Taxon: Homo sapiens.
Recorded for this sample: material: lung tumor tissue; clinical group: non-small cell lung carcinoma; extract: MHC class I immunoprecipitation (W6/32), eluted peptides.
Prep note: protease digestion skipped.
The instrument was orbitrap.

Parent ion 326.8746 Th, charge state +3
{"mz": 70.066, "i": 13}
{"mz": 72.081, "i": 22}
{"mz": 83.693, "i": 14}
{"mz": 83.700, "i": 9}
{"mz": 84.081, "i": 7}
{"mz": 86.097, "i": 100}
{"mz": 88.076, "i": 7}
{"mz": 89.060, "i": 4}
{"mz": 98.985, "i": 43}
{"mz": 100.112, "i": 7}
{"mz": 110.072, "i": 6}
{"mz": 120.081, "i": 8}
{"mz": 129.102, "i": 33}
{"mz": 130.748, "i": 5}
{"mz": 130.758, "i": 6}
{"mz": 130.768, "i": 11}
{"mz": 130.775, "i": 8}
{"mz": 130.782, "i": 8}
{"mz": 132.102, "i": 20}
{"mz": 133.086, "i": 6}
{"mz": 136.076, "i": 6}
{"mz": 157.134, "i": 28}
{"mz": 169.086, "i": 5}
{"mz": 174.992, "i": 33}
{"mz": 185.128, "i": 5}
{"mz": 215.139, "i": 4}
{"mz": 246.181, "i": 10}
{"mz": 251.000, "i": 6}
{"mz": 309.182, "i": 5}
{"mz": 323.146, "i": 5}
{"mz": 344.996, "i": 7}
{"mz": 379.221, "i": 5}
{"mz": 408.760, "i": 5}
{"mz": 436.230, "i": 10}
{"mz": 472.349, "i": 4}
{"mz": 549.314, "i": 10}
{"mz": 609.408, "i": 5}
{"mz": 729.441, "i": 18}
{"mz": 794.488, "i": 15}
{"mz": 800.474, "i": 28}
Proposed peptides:
- ALANHLIKV | firm, 99%
PTMs: none
Monoisotopic mass: 977.6022 Da
Precursor error: -0.2 ppm
Intensity explained: 40%
Cleavages seen: 4 of 8
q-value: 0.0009
Residues the ladder does not order: A1-L2, A3-N4, K8-V9
Matched peaks: imm(L/I) = 86.097; a2 = 157.134; imm(V) = 72.081; y7 = 794.488; int(LANH) = 436.230; y2 = 246.181; imm(K-NH3) = 84.081; imm(H) = 110.072; b2 = 185.128; int(ANH) = 323.146; y5 = 609.408; y4 = 472.349